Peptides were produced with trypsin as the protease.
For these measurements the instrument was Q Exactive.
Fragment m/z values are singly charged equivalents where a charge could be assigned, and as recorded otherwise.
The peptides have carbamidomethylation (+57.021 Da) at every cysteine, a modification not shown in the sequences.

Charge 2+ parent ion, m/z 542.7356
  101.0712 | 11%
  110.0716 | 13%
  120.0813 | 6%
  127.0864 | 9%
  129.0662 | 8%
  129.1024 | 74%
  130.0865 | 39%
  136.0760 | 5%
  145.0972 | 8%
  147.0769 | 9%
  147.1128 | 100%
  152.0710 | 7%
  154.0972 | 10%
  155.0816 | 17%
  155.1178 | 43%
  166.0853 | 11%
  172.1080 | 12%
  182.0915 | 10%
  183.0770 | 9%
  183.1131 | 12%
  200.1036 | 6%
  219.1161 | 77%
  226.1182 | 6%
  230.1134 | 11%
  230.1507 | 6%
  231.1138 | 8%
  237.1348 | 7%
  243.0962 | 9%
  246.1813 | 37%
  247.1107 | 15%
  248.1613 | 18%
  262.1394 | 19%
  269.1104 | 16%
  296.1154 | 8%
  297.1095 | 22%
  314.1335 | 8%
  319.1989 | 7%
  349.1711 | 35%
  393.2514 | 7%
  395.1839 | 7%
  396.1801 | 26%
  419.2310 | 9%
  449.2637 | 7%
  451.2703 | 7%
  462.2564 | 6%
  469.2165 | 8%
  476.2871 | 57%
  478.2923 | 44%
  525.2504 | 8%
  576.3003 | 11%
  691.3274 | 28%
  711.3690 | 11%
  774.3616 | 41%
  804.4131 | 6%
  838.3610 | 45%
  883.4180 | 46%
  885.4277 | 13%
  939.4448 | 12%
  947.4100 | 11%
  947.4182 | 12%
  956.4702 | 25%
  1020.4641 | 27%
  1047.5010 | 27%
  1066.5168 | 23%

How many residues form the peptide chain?
Its length is 9 residues.

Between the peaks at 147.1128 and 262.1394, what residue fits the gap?
Spacing 115.0266 -> aspartate (D), residue mass 115.0269.

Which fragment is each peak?
147.1128	y1 +K
262.1394	y2 +D
349.1711	y3 +S
462.2564	y4 +I
576.3003	y5 +N
691.3274	y6 +D
838.3610	y7 +M[+15.9949]
469.2165	y8^2+ +V
247.1107	b2 +M[+15.9949]V
129.1024	y1-H2O
130.0865	y1-NH3
774.3616	y7-CH4SO
183.1131	b2-CH4SO
219.1161	a2

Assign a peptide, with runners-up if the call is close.
M[+15.9949]VM[+15.9949]DNISDK
ID confidence: confident
Alternatives: none found

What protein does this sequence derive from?
Nebulin isoform X1 (neb, A0AC58GGB3), residues 278 to 286.

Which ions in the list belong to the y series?
y1, y2, y3, y4, y5, y6, y7 and y8.

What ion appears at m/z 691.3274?
The ion y6 accounts for m/z 691.3274: the last 6 residues (DNISDK), charge 1+.

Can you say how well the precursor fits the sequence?
The m/z calculates to 542.7361, so the error is -0.9 ppm.